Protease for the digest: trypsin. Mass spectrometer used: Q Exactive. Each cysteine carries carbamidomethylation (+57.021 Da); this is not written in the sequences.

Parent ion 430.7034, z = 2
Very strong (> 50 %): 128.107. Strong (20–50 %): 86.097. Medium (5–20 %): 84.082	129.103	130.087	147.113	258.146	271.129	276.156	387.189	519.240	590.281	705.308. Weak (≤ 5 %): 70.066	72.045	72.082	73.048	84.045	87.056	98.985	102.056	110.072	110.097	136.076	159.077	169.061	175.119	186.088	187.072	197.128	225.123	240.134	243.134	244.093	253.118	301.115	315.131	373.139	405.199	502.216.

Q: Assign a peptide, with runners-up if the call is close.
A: [Acetyl]-LDANEEK
Estimated probability: 85%
Could also be: n/a

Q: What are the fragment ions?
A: 84.045 = E-H2O immonium, 84.082 = K-NH3 immonium, 86.097 = L/I immonium, 87.056 = N immonium, 102.056 = E immonium, 128.107 = a1, 129.103 = y1-H2O, 130.087 = y1-NH3, 147.113 = y1, 159.077 = int(DA-CO), 186.088 = int(AN), 187.072 = int(DA), 243.134 = a2, 244.093 = int(NE), 253.118 = b2-H2O, 258.146 = y2-H2O, 271.129 = b2, 276.156 = y2, 301.115 = int(DAN), 315.131 = int(ANE), 373.139 = int(NEE), 387.189 = y3-H2O, 405.199 = y3, 502.216 = y4-NH3, 519.240 = y4, 590.281 = y5, 705.308 = y6

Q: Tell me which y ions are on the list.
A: y1, y2, y3, y4, y5 and y6.